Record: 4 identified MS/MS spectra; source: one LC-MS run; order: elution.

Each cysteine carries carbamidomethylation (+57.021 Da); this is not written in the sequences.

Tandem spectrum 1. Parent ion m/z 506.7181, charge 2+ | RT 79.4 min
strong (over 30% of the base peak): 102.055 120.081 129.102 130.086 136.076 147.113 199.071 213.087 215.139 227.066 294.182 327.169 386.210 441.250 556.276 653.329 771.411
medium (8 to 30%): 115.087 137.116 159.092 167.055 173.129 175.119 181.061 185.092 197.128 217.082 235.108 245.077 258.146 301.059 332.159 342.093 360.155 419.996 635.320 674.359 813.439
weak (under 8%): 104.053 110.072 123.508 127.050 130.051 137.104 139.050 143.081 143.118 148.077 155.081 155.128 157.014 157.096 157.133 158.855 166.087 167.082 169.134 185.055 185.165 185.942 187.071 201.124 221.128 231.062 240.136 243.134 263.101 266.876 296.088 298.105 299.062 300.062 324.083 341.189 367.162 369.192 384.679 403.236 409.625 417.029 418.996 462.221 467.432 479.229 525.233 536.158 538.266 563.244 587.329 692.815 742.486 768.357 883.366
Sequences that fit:
1) EDDPN[Deamidated]FFK	0.99
Chemical formula: C46H61N9O17 | Precursor mass error: +3.1 ppm | Neutral mass: 1011.422 Da
Matched peaks:
* 102.055 = a(1)
* 120.081 = imm. F
* 129.102 = y(1)-H2O
* 130.086 = y(1)-NH3
* 147.113 = y(1)
* 185.092 = int. DP-CO
* 213.087 = int. DP
* 217.082 = a(2)
* 227.066 = b(2)-H2O
* 231.062 = int. DD
* 235.108 = int. N[Deamidated]F-CO
* 245.077 = b(2)
* 263.101 = int. N[Deamidated]F
* 294.182 = y(2)
* 327.169 = y(5)++
* 342.093 = b(3)-H2O
* 360.155 = int. PN[Deamidated]F
* 384.679 = y(6)++
* 441.250 = y(3)
* 538.266 = y(4)-H2O
* 556.276 = y(4)
* 653.329 = y(5)
* 768.357 = y(6)

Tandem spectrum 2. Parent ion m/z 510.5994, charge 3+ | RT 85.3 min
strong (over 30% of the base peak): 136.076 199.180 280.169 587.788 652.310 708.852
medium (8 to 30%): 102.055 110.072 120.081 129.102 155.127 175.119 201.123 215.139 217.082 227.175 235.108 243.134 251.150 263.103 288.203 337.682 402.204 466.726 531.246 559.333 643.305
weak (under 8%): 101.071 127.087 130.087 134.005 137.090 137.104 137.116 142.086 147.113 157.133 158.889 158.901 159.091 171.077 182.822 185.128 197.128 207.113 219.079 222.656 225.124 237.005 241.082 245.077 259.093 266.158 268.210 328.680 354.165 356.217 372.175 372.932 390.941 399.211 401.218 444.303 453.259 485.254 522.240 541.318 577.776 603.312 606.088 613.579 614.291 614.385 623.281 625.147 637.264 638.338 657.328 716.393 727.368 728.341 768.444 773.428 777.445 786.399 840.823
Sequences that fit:
1) ILELEEEN[Deamidated]DRLR	0.99
Chemical formula: C64H108N18O25 | Precursor mass error: +2.0 ppm | Protein: Golgin subfamily B member 1 (GOLGB1, Q14789) | Position in protein: 1689-1700 | Neutral mass: 1528.776 Da
Matched peaks:
* 102.055 = imm. E
* 175.119 = y(1)
* 199.180 = a(2)
* 215.139 = int. LE-CO
* 217.082 = int. EN[Deamidated]-CO
* 222.656 = y(3)++
* 225.124 = int. LE-H2O
* 227.175 = b(2)
* 241.082 = int. EE-H2O
* 243.134 = int. LE
* 245.077 = int. EN[Deamidated]
* 259.093 = int. EE
* 280.169 = y(4)++
* 288.203 = y(2)
* 328.680 = y(5)-H2O++
* 337.682 = y(5)++
* 354.165 = int. ELE-H2O
* 356.217 = b(3)
* 372.175 = int. ELE
* 402.204 = y(6)++
* 444.303 = y(3)
* 466.726 = y(7)++
* 522.240 = y(8)-H2O++
* 531.246 = y(8)++
* 541.318 = y(4)-H2O
* 559.333 = y(4)
* 587.788 = y(9)++
* 643.305 = y(10)-H2O++
* 652.310 = y(10)++
* 657.328 = y(5)-NH3
* 708.852 = y(11)++

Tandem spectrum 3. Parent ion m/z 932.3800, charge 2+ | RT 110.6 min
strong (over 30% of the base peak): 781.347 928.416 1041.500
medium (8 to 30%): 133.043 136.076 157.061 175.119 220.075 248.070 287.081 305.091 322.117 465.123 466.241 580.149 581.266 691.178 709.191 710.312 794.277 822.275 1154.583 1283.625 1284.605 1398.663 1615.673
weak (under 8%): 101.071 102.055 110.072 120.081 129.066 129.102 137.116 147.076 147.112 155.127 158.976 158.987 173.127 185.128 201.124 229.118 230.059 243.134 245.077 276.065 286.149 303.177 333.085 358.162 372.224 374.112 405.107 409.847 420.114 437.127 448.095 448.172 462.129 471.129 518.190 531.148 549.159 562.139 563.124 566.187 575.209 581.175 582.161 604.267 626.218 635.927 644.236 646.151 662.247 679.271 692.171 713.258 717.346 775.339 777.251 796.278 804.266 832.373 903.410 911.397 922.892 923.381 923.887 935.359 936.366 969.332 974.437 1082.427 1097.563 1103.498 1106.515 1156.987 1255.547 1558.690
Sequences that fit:
1) CSGCDEIIFAEDYQR via the M+1 peak	0.90
Chemical formula: C77H115N21O29S2 | Protein: LIM and cysteine-rich domains protein 1 (LMCD1, Q9NZU5) | Position in protein: 308-322 | Neutral mass: 1862.745 Da (M+1 peak)
Matched peaks:
* 101.071 = imm. Q
* 102.055 = imm. E
* 120.081 = imm. F
* 133.043 = a(1)
* 136.076 = imm. Y
* 175.119 = y(1)
* 220.075 = a(2)
* 230.059 = b(2)-H2O
* 243.134 = int. EI
* 245.077 = int. DE
* 248.070 = b(2)
* 276.065 = int. CD
* 286.149 = y(2)-NH3
* 287.081 = b(3)-H2O
* 303.177 = y(2)
* 305.091 = b(3)
* 333.085 = int. GCD
* 358.162 = int. DEI
* 405.107 = int. CDE
* 437.127 = a(4)
* 462.129 = int. GCDE
* 465.123 = b(4)
* 466.241 = y(3)
* 518.190 = int. CDEI
* 562.139 = b(5)-H2O
* 580.149 = b(5)
* 581.266 = y(4)
* 691.178 = b(6)-H2O
* 709.191 = b(6)
* 710.312 = y(5)
* 781.347 = y(6)
* 794.277 = a(7)
* 804.266 = b(7)-H2O
* 822.275 = b(7)
* 911.397 = y(7)-NH3
* 923.381 = precursor-NH3++
* 923.887 = precursor-NH3++ isotope
* 928.416 = y(7)
* 935.359 = b(8)
* 936.366 = b(8) isotope
* 1041.500 = y(8)
* 1082.427 = b(9)
* 1154.583 = y(9)
* 1283.625 = y(10)
* 1398.663 = y(11)
* 1558.690 = y(12)

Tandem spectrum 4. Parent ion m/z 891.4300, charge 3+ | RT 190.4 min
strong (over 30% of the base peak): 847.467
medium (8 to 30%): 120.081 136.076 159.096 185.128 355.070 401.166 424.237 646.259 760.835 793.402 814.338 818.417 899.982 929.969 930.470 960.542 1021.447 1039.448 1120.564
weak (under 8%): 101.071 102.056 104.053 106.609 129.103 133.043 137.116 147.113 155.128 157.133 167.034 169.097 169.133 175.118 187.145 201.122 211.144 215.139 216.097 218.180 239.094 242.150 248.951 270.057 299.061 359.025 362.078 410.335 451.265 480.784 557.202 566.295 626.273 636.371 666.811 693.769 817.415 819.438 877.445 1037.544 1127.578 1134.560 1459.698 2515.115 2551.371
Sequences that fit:
1) EIGDCAPAPGAPSTDLCLPALDYLR	0.90
Chemical formula: C115H182N30O39S2 | Precursor mass error: +2.2 ppm | Protein: Brefeldin A-inhibited guanine nucleotide-exchange protein 3 (ARFGEF3, Q5TH69) | Position in protein: 1372-1396 | Neutral mass: 2671.268 Da
Matched peaks:
* 102.056 = a(1)
* 133.043 = imm. C(cam)
* 136.076 = imm. Y
* 157.133 = int. AL-CO
* 169.097 = int. AP
* 175.118 = y(1)
* 185.128 = int. AL
* 211.144 = int. LP
* 215.139 = a(2)
* 401.166 = int. PSTD
* 424.237 = y(7)++
* 451.265 = y(3)
* 480.784 = y(8)++
* 557.202 = b(5)-H2O
* 566.295 = y(4)
* 814.338 = b(8)
* 817.415 = y(14)++
* 847.467 = y(7)
* 929.969 = y(17)++
* 930.470 = y(17)++ isotope
* 960.542 = y(8)
* 1021.447 = b(11)-H2O
* 1039.448 = b(11)

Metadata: Sampled organism(s): Homo sapiens. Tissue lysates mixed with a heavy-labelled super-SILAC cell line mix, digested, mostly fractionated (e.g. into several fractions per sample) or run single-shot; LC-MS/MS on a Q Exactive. The digesting enzyme was trypsin. Frag. method: HCD.